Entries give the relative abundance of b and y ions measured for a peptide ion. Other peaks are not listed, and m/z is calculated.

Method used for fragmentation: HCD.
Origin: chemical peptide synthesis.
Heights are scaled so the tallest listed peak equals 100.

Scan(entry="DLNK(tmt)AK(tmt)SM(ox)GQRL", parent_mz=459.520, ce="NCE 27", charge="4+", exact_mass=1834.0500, peaks=[
    (229.12,21,"b2"),
    (310.66,2,"y5 2+"),
    (343.16,8,"b3"),
    (350.71,17,"b4 2+"),
    (354.18,5,"y6 2+"),
    (376.91,5,"b6 3+"),
    (379.22,2,"y8 3+"),
    (405.92,1,"b7 3+"),
    (416.26,2,"y3"),
    (473.28,19,"y4"),
    (498.31,27,"y9 3+"),
    (532.81,36,"y7 2+"),
    (536.32,100,"y10 3+"),
    (564.86,15,"b6 2+"),
    (568.33,77,"y8 2+"),
    (620.32,6,"y5"),
    (707.35,39,"y6")
])

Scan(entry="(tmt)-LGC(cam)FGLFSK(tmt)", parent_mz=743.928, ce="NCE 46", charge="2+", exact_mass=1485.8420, peaks=[
    (343.25,84,"b1"),
    (376.28,58,"y1"),
    (400.28,66,"b2"),
    (463.31,67,"y2"),
    (560.31,85,"b3"),
    (610.38,45,"y3"),
    (707.37,43,"b4"),
    (723.46,10,"y4"),
    (764.40,100,"b5"),
    (780.48,19,"y5"),
    (877.48,29,"b6"),
    (927.55,8,"y6"),
    (1024.55,8,"b7"),
    (1087.58,2,"y7"),
    (1111.58,2,"b8"),
    (1144.60,6,"y8")
])

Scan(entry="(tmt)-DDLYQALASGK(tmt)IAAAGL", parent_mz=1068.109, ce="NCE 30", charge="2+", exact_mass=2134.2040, peaks=[
    (132.10,2,"y1"),
    (345.20,27,"b1"),
    (460.22,66,"b2"),
    (573.31,32,"b3"),
    (736.37,32,"b4"),
    (810.95,39,"b11 2+"),
    (864.43,38,"b5"),
    (867.50,56,"b12 2+"),
    (872.58,5,"y7"),
    (903.01,75,"b13 2+"),
    (929.60,21,"y8"),
    (935.47,29,"b6"),
    (938.53,90,"b14 2+"),
    (974.05,100,"b15 2+"),
    (1002.56,34,"b16 2+"),
    (1016.63,29,"y9"),
    (1048.55,34,"b7"),
    (1087.67,37,"y10"),
    (1119.59,22,"b8"),
    (1200.75,17,"y11"),
    (1206.62,10,"b9"),
    (1271.79,19,"y12"),
    (1399.85,11,"y13"),
    (1562.91,10,"y14"),
    (1620.90,4,"b11"),
    (1675.99,8,"y15"),
    (1791.02,4,"y16")
])

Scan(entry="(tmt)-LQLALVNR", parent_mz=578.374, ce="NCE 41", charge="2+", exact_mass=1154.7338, peaks=[
    (175.12,91,"y1"),
    (289.16,10,"y2"),
    (343.25,32,"b1"),
    (388.23,9,"y3"),
    (471.31,51,"b2"),
    (501.31,11,"y4"),
    (572.35,14,"y5"),
    (584.40,53,"b3"),
    (655.43,100,"b4"),
    (685.44,22,"y6"),
    (768.52,55,"b5"),
    (813.49,29,"y7"),
    (867.59,10,"b6")
])

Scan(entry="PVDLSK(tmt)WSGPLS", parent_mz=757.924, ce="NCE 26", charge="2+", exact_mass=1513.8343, peaks=[
    (197.13,33,"b2"),
    (312.16,95,"b3"),
    (316.19,100,"y3"),
    (373.21,77,"y4"),
    (425.24,30,"b4"),
    (460.24,37,"y5"),
    (512.27,18,"b5"),
    (646.32,26,"y6"),
    (659.86,16,"y10 2+"),
    (869.53,65,"b6"),
    (1003.58,37,"y7"),
    (1055.61,49,"b7"),
    (1090.61,54,"y8"),
    (1142.64,61,"b8"),
    (1199.66,37,"b9"),
    (1203.69,19,"y9")
])